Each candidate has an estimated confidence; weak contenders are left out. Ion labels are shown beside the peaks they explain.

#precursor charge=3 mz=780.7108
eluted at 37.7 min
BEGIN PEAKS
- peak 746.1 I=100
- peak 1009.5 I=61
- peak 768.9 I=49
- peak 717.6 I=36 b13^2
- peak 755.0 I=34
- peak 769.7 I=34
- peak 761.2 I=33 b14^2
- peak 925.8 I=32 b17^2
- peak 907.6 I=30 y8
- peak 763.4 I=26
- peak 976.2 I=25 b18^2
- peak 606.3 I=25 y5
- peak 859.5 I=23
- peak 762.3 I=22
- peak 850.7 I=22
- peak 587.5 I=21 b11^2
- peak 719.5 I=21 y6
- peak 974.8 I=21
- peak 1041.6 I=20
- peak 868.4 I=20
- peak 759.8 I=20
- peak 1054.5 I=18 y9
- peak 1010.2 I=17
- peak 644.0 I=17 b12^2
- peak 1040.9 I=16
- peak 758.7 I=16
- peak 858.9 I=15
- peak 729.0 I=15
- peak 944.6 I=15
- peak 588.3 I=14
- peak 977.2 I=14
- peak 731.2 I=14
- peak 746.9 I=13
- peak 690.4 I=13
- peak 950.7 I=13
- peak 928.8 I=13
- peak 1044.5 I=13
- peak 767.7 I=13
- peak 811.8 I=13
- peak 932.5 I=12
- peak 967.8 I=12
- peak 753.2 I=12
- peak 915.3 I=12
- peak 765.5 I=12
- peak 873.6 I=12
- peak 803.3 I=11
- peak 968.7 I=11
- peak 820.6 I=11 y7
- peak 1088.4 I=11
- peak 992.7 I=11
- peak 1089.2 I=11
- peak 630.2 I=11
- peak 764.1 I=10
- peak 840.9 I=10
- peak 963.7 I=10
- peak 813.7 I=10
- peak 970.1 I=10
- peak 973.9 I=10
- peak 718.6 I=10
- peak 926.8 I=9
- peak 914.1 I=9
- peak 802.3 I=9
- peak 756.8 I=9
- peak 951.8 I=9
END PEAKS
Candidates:
1. KDALSDEEVDALFSTLDTENK: 0.99
PTMs: none | Chemical formula: C99H158N24O41 | Monoisotopic mass: 2339.1016 Da | Matched intensity: 22% | Bond coverage: 8 of 20 | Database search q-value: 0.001 | Source protein: I/6_autoantigen-like_protein (LINF_220020700, A0A6L0XF94) | Position in protein: 108-128 | Taxon: Leishmania infantum

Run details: Source species: Leishmania infantum. Sample conditions: material: promastigote cells; genotype: 3xmyc-mCherry::CUL1 tagged; treatment: anti-myc pull-down, bait CUL1; extract: anti-myc immunoprecipitate, on-bead tryptic digest. Proteolytic enzyme: trypsin. Measured on LTQ Orbitrap Velos (CID). Fragment m/z values are accurate only to about 0.5.